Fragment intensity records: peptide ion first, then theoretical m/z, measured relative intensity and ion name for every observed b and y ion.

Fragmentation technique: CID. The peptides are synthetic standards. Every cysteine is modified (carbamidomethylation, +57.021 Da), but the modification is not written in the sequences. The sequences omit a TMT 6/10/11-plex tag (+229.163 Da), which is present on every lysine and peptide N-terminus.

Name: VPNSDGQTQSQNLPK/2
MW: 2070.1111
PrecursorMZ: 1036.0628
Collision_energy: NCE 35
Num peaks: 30
329.239 230 b1
376.276 140 y1
473.328 989 y2
540.334 40 b3
586.413 110 y3
627.366 30 b4
665.370 20 y10 2+
700.456 150 y4
742.393 789 b5
766.399 20 y12 2+
799.415 50 b6
823.421 10 y13 2+
828.514 120 y5
871.947 999 y14 2+
915.546 260 y6
927.473 100 b7
1043.605 60 y7
1144.652 130 y8
1156.580 100 b9
1243.612 60 b10
1272.711 30 y9
1329.732 869 y10
1371.670 80 b11
1444.759 50 y11
1485.713 170 b12
1531.791 60 y12
1598.797 470 b13
1645.834 10 y13
1695.850 10 b14
1742.887 639 y14

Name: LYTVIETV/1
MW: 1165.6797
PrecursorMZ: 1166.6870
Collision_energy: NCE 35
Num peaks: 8
343.254 30 b1
506.318 120 b2
607.365 260 b3
706.434 609 b4
819.518 649 b5
824.440 20 y7
948.560 999 b6
1049.608 639 b7

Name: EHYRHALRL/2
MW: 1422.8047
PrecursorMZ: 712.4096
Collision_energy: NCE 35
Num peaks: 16
359.213 80 b1
472.324 20 y4
476.751 80 b5 2+
496.272 50 b2
512.270 30 b6 2+
533.307 420 y8 2+
568.812 70 b7 2+
609.383 130 y5
646.862 999 b8 2+
659.335 30 b3
815.436 80 b4
928.548 20 y7
952.495 20 b5
1023.532 10 b6
1065.606 50 y8
1136.616 50 b7

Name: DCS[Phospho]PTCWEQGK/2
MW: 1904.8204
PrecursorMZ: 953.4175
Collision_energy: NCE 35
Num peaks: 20
345.197 170 b1
376.276 70 y1
433.297 80 y2
505.228 70 b2
561.356 140 y3
617.808 20 y8 2+
672.226 50 b3
690.398 90 y4
870.327 20 b5
876.478 190 y5
1030.357 20 b6
1036.508 100 y6
1137.556 20 y7
1216.437 110 b7
1234.609 999 y8
1345.479 60 b8
1401.607 20 y9
1473.538 50 b9
1530.559 20 b10
1561.638 40 y10

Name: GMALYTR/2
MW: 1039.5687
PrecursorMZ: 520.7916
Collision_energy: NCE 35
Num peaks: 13
175.119 290 y1
276.167 60 y2
276.661 60 y4 2+
287.192 90 b1
377.699 80 y6 2+
418.232 110 b2
439.230 70 y3
489.269 999 b3
602.353 839 b4
623.351 200 y5
754.392 190 y6
765.417 689 b5
866.464 420 b6

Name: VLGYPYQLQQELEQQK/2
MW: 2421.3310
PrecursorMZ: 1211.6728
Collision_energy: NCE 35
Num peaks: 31
376.276 90 y1
442.323 190 b2
499.344 440 b3
504.334 90 y2
630.343 20 y8 2+
632.393 210 y3
662.407 739 b4
759.460 30 b5
761.435 190 y4
874.520 280 y5
880.973 40 y12 2+
922.524 120 b6
962.504 50 y13 2+
1003.562 210 y6
1047.557 70 y15 2+
1050.582 290 b7
1131.621 220 y7
1163.666 250 b8
1259.679 230 y8
1291.725 160 b9
1372.763 340 y9
1419.783 110 b10
1500.822 140 y10
1548.826 150 b11
1661.910 90 b12
1663.885 70 y11
1760.938 999 y12
1790.953 130 b13
1919.011 50 b14
1924.001 70 y13
1981.023 180 y14

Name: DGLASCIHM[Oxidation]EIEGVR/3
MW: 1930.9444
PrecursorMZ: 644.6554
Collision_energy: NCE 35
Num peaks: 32
230.629 150 y4 2+
274.187 20 y2
287.171 20 y5 2+
331.209 340 y3
345.197 90 b1
402.219 60 b2
425.210 20 y7 2+
460.251 210 y4
493.740 500 y8 2+
515.303 220 b3
542.276 999 b8 2+
550.282 190 y9 2+
573.336 340 y5
586.340 290 b4
615.794 460 b9 2+
630.297 250 y10 2+
673.372 190 b5
680.315 360 b10 2+
702.378 480 y6
709.332 40 y12 2+
736.857 380 b11 2+
765.874 60 y13 2+
794.385 120 y14 2+
801.379 500 b12 2+
829.889 320 b13 2+
833.402 569 b6
849.413 500 y7
879.424 410 b14 2+
946.487 809 b7
986.472 230 y8
1083.545 30 b8
1099.556 30 y9

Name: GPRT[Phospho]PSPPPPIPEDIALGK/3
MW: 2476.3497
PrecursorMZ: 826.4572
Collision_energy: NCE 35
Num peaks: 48
287.192 10 b1
361.183 20 b4 2+
376.276 160 y1
384.244 10 b2
433.297 100 y2
453.226 20 b6 2+
487.790 10 y7 2+
501.752 40 b7 2+
536.316 60 y8 2+
540.346 10 b3
546.381 70 y3
550.279 30 b8 2+
592.858 10 y9 2+
598.805 50 b9 2+
617.418 100 y4
641.384 70 y10 2+
647.331 60 b10 2+
689.911 150 y11 2+
703.873 200 b11 2+
721.360 30 b4
730.502 110 y5
738.437 130 y12 2+
752.400 40 b12 2+
786.964 999 y13 2+
816.921 80 b13 2+
818.412 150 b5
830.480 20 y14 2+
845.529 40 y6
874.435 130 b14 2+
879.006 40 y15 2+
905.444 100 b6
930.977 120 b15 2+
966.495 90 b16 2+
969.513 20 y16 2+
974.572 50 y7
1002.497 50 b7
1023.037 90 b17 2+
1047.563 20 y17 2+
1051.548 70 b18 2+
1071.625 140 y8
1099.550 20 b8
1196.603 10 b9
1281.762 20 y10
1293.655 10 b10
1378.814 30 y11
1406.740 40 b11
1475.867 10 y12
1572.920 40 y13

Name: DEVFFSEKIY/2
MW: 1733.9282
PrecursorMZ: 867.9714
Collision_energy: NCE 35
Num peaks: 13
345.197 160 b1
474.240 310 b2
573.308 240 b3
652.423 190 y3
720.377 999 b4
777.434 929 b9 2+
781.466 80 y4
954.477 80 b6
1015.566 220 y6
1083.520 150 b7
1162.635 330 y7
1261.703 160 y8
1390.746 100 y9

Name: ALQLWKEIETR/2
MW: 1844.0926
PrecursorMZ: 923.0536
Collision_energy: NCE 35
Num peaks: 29
276.167 430 y2
301.207 400 b1
405.209 80 y3
414.291 450 b2
502.801 10 y6 2+
518.293 509 y4
542.350 999 b3
595.840 70 y7 2+
599.889 140 b6 2+
647.336 220 y5
652.382 110 y8 2+
655.434 639 b4
664.411 709 b7 2+
716.411 130 y9 2+
720.953 480 b8 2+
772.954 430 y10 2+
785.474 859 b9 2+
835.998 500 b10 2+
841.513 270 b5
1004.594 549 y6
1190.673 929 y7
1198.771 340 b6
1303.757 579 y8
1327.814 719 b7
1431.816 420 y9
1440.898 210 b8
1544.900 410 y10
1569.940 939 b9
1670.988 270 b10

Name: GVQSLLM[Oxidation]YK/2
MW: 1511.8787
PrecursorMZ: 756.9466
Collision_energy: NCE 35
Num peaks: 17
287.192 200 b1
376.276 999 y1
386.260 270 b2
514.319 470 b3
539.339 689 y2
564.320 180 y7 2+
601.351 240 b4
686.374 490 y3
714.435 669 b5
799.459 450 y4
827.519 509 b6
912.543 80 y5
974.554 310 b7
999.575 270 y6
1127.633 410 y7
1137.618 709 b8
1226.702 190 y8

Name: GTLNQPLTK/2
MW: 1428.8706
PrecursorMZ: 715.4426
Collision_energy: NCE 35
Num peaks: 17
287.192 40 b1
344.234 30 y4 2+
376.276 190 y1
388.239 130 b2
477.323 190 y2
501.323 130 b3
590.407 50 y3
615.366 320 b4
687.460 999 y4
743.425 609 b5
815.519 80 y5
840.478 30 b6
929.562 220 y6
953.562 140 b7
1042.646 90 y7
1054.609 130 b8
1143.693 40 y8

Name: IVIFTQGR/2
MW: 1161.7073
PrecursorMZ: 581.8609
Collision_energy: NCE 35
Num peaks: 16
175.119 40 y1
231.127 30 y4 2+
232.140 20 y2
304.661 10 y5 2+
343.254 470 b1
360.199 30 y3
442.323 360 b2
461.247 90 y4
555.407 410 b3
608.315 220 y5
702.475 340 b4
721.399 400 y6
803.523 180 b5
820.468 999 y7
931.581 110 b6
988.603 140 b7